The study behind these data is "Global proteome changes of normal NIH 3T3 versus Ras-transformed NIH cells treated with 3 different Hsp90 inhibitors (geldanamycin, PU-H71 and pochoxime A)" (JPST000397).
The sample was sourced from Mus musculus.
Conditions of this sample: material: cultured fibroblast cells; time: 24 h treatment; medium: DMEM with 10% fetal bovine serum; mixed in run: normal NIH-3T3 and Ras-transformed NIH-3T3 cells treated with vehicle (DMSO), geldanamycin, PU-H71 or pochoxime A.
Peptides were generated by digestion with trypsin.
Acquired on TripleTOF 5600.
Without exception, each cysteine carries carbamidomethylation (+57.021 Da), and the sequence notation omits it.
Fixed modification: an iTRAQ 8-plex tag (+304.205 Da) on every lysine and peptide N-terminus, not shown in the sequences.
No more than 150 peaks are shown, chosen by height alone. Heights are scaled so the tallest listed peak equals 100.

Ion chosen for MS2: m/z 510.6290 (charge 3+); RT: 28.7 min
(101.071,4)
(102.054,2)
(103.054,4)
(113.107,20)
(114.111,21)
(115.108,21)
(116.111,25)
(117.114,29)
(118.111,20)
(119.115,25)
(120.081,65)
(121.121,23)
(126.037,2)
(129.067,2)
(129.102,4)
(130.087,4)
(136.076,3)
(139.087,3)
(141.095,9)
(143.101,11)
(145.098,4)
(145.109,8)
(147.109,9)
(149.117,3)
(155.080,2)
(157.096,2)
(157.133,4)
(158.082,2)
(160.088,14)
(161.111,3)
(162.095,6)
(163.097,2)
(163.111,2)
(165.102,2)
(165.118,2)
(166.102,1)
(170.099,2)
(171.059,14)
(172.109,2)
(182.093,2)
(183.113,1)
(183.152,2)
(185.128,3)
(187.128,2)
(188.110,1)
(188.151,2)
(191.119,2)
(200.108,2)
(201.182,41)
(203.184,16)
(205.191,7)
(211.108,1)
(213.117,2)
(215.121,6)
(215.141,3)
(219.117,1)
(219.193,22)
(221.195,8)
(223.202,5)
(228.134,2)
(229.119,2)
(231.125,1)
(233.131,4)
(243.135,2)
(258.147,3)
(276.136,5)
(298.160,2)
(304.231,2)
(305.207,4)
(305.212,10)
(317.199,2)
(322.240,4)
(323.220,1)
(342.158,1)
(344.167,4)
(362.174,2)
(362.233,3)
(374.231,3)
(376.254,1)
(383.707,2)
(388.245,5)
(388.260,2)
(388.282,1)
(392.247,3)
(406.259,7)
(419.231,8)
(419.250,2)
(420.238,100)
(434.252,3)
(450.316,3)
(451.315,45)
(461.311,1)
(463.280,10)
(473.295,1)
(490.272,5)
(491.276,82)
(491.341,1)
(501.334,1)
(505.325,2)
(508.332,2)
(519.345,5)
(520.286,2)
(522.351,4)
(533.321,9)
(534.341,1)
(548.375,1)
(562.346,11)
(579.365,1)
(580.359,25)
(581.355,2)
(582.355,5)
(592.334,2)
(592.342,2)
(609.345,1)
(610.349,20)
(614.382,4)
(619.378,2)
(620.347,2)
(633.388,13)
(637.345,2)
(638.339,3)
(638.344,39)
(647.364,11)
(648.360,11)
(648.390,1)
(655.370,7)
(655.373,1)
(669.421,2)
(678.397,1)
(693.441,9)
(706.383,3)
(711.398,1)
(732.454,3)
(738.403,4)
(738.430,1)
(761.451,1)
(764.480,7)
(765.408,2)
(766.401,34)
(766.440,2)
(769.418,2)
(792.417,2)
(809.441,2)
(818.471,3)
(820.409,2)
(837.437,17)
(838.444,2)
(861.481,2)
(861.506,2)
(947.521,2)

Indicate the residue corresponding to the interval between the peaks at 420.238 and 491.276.
The separation is 71.038, consistent with alanine (A) at residue mass 71.037.

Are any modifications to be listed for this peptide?
No.

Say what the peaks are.
m/z 451.315: y1 +K
m/z 580.359: y2 +E
m/z 693.441: y3 +L
m/z 764.480: y4 +A
m/z 420.238: b1 +D
m/z 491.276: b2 +A
m/z 638.344: b3 +F
m/z 766.401: b4 +Q
m/z 837.437: b5 +A
m/z 562.346: y2-H2O
m/z 374.231: y4-NH3²⁺
m/z 820.409: b5-NH3
m/z 392.247: a1
m/z 463.280: a2
m/z 610.349: a3
m/z 738.403: a4
m/z 809.441: a5
m/z 157.133: AL-CO internal
m/z 185.128: AL internal
m/z 243.135: LE internal
m/z 101.071: Q immonium
m/z 102.054: E immonium
m/z 305.212: tag ion
m/z 113.107: reporter ion
m/z 114.111: reporter ion
m/z 115.108: reporter ion
m/z 116.111: reporter ion
m/z 117.114: reporter ion
m/z 118.111: reporter ion
m/z 119.115: reporter ion
m/z 121.121: reporter ion
m/z 838.444: b5+i

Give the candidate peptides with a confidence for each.
DAFQALEK
Est. probability: 99%
Also possible: n/a

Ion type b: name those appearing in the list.
b1, b2, b3, b4 and b5.

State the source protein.
Twinfilin-1 (Twf1, Q91YR1), residues 185 to 192.

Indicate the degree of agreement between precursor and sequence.
Calculated m/z 510.6310 implies an error of -3.8 ppm.

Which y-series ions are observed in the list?
y1, y2, y3 and y4.